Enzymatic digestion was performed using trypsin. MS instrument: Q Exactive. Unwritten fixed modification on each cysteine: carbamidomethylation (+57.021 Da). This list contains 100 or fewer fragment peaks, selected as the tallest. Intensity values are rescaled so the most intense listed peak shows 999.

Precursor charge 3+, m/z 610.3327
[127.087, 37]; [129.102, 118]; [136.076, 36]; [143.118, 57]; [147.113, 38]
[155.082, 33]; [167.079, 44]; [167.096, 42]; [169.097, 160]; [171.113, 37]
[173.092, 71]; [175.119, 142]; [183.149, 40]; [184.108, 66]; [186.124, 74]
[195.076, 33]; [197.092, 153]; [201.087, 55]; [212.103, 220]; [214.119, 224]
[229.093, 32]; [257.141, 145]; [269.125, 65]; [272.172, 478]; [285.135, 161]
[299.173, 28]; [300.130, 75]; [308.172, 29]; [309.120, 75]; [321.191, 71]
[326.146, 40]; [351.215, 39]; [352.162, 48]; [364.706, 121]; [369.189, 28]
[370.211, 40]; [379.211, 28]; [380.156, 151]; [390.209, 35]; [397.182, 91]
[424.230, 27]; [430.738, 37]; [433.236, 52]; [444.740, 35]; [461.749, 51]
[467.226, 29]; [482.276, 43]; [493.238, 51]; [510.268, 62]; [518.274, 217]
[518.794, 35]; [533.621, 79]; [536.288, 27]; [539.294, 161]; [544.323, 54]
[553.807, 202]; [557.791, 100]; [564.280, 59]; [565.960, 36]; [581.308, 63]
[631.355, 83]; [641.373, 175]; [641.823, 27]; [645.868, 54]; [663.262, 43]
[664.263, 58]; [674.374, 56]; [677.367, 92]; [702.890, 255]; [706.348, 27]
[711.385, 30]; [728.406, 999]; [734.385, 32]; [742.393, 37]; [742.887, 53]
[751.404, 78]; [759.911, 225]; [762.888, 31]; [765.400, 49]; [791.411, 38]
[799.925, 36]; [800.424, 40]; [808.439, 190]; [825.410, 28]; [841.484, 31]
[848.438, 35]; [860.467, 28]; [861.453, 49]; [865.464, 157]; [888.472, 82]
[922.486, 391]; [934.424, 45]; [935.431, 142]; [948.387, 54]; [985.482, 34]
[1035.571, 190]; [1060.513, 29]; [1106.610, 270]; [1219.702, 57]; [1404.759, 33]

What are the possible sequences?
1. VNPNGGAIALGHPLGASGAR (99%)

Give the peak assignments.
175.12: y1+
390.21: y4+
518.27: y6+
631.36: y7+
728.41: y8+
364.71: y8++
865.46: y9+
433.24: y9++
922.49: y10+
461.75: y10++
1035.57: y11+
1106.61: y12+
553.81: y12++
1219.70: y13+
645.87: y14++
674.37: y15++
702.89: y16++
759.91: y17++
808.44: y18++
539.29: y18+++
214.12: b2+
711.39: y8-NH3+
848.44: y9-NH3+
424.23: y9-H2O++
751.40: y17-NH3++
799.93: y18-NH3++
197.09: b2-NH3+
706.35: b8-NH3+
186.12: a2+
143.12: int(LG-CO)
171.11: int(LG)
184.11: int(NP-CO)
212.10: int(NP)
229.09: int(NGG)
269.13: int(PNG)
299.17: int(GGAI)
300.13: int(NGGA)
308.17: int(LGH)
326.15: int(NPN)
379.21: int(ALGH)
397.18: int(PNGGA)
510.27: int(PNGGAI)
800.42: y18-NH3++ isotope